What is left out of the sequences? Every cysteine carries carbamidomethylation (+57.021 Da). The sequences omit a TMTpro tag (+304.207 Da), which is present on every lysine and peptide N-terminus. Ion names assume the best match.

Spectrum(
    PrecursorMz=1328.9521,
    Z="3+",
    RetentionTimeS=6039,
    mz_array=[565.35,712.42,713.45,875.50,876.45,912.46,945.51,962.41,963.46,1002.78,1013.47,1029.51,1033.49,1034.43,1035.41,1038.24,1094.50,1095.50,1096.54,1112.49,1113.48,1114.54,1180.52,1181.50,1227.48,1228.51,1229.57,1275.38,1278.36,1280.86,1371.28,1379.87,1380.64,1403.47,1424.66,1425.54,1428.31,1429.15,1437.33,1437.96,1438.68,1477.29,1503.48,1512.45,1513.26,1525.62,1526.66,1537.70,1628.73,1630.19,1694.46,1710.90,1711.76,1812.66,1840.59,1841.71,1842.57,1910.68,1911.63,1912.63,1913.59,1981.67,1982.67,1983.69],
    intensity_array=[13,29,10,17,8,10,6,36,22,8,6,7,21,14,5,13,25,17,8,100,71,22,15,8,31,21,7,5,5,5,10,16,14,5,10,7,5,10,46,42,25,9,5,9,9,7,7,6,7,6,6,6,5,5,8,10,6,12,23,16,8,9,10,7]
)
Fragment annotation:
m/z 565.35: y2
m/z 712.42: y3
m/z 713.45: y3 isotope
m/z 875.50: y4
m/z 876.45: y4 isotope
m/z 912.46: b5
m/z 945.51: y5-NH3
m/z 962.41: y5
m/z 963.46: y5 isotope
m/z 1002.78: y14++
m/z 1013.47: b6
m/z 1033.49: y6
m/z 1034.43: y6 isotope
m/z 1038.24: y15++
m/z 1094.50: b7-H2O
m/z 1095.50: b7-H2O isotope
m/z 1112.49: b7
m/z 1113.48: b7 isotope
m/z 1180.52: y7
m/z 1181.50: y7 isotope
m/z 1227.48: b8
m/z 1228.51: b8 isotope
m/z 1379.87: y21++
m/z 1424.66: y9
m/z 1425.54: y9 isotope
m/z 1437.33: y22++
m/z 1438.68: b10
m/z 1512.45: b24++
m/z 1710.90: b27++
m/z 1910.68: b14
Likeliest peptide: VYDETTVDPNDEEVAYDEATDEFASYFNK
Reliability: almost certain, 99%
Modified residues: only the fixed ones
Chemical formula: C164[13C]14H256N34[15N]4O65
Calculated monoisotopic mass: 3983.8246 Da
Bond coverage: 14 of 28
Protein: Ribosome production factor 1 (RPF1, Q9H9Y2)
Organism: Homo sapiens

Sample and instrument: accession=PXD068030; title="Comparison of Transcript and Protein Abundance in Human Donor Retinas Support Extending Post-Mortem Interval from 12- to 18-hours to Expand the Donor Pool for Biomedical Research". The analysed material came from Homo sapiens. Experimental condition: material: retina (macular punch inferior to fovea); mixed in multiplex: post-mortem interval 12 h and 18 h, 7 donors; fraction: high pH fraction 21% acetonitrile. Cleaved with trypsin. Fragment spectra were generated by CID and measured on Orbitrap Eclipse. Fragments were measured at unit resolution, so match them within 0.5 m/z.